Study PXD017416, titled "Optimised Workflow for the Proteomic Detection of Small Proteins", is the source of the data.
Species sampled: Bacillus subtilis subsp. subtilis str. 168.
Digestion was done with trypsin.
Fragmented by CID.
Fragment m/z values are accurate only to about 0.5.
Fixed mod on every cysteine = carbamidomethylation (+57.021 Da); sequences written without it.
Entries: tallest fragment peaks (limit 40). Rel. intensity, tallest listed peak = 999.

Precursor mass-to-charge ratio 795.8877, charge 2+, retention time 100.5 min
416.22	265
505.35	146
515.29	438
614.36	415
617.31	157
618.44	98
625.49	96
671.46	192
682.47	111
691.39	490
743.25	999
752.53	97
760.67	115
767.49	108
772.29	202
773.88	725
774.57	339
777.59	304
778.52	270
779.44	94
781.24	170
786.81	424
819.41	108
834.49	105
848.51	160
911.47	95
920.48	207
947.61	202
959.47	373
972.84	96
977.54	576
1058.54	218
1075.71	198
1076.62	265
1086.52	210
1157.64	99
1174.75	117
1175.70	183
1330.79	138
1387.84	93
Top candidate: [Carbamyl]-SSVVVVGTQWGDEGK (90%)
Formula: C68H107N19O25; Calculated monoisotopic mass: 1589.7686 Da; Error: -4.8 ppm; Intensity explained: 47%; Bond coverage: 8 of 14; Precursor neutral mass: 1589.761 Da
Peak assignments: 505.35 [y5] | 691.39 [y6] | 819.41 [y7] | 920.48 [y8] | 977.54 [y9] | 1076.62 [y10] | 1175.70 [y11] | 416.22 [b4] | 515.29 [b5] | 614.36 [b6] | 671.46 [b7] | 772.29 [b8] | 1086.52 [b10] | 1387.84 [b13] | 1157.64 [y11-H2O] | 1058.54 [y10-H2O or a10] | 786.81 [parent-H2O^2]